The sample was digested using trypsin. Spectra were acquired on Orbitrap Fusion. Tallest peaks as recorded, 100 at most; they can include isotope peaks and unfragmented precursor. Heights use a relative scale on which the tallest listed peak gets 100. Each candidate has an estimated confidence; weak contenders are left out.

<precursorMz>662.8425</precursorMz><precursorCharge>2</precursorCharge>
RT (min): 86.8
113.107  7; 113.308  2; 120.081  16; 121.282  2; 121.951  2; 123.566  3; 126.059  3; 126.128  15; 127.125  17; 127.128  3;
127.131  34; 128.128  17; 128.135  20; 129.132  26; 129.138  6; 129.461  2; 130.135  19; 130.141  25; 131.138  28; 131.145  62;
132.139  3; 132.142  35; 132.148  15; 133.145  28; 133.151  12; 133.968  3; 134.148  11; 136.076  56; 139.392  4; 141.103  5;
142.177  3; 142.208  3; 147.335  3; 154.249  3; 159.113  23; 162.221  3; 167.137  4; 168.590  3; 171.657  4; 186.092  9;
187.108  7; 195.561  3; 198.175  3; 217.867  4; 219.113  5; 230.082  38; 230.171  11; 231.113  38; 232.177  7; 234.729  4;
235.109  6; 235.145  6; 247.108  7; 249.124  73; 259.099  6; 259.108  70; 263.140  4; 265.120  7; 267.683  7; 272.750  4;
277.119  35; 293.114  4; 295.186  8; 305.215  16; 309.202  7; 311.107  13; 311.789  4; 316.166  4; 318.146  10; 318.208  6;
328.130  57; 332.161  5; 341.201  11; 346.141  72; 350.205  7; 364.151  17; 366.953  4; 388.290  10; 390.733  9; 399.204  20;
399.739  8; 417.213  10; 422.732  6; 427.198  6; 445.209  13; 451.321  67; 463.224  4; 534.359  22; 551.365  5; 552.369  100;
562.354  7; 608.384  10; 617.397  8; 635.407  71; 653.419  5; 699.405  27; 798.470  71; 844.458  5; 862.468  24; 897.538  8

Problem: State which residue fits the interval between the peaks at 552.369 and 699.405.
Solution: Difference 147.036, in line with methionine (M) with oxidation (residue mass 147.035).

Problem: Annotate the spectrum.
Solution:
- imm. F, 120.081
- reporter ion, 126.128
- reporter ion, 127.125
- reporter ion, 127.128
- reporter ion, 127.131
- reporter ion, 128.128
- reporter ion, 128.135
- reporter ion, 129.132
- reporter ion, 129.138
- reporter ion, 130.135
- reporter ion, 130.141
- reporter ion, 131.138
- reporter ion, 131.145
- reporter ion, 132.139
- reporter ion, 132.142
- reporter ion, 132.148
- reporter ion, 133.145
- reporter ion, 133.151
- reporter ion, 134.148
- imm. Y, 136.076
- int(SV-CO), 159.113
- int(SV), 187.108
- int(FS), 235.109
- int(VY-CO), 235.145
- a2, 249.124
- b2-H2O, 259.108
- int(VY), 263.140
- b2, 277.119
- cleaved tag, 305.215
- int(YM[Oxidation]), 311.107
- b3-H2O, 346.141
- b3, 364.151
- y4-H2O++, 422.732
- b4-H2O, 445.209
- y1, 451.321
- b4, 463.224
- y2-H2O, 534.359
- y2, 552.369
- y3-CH4SO, 635.407
- y3, 699.405
- y4-CH4SO, 798.470
- y4-H2O, 844.458
- y4, 862.468
- y5-CH4SO, 897.538

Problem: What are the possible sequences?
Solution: {"EFSVYM[Oxidation]TK[TMTpro]": "99%"}

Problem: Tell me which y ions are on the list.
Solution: y1, y2, y3 and y4.

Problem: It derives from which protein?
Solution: Aspartate aminotransferase, mitochondrial (Got2, P05202), residues 397 to 404.

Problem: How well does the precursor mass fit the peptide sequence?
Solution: The m/z should be 662.8425 in theory, so the error is -0.1 ppm.

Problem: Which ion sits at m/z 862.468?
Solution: m/z 862.468: y4, the last 4 residues (YMTK), charge 1+.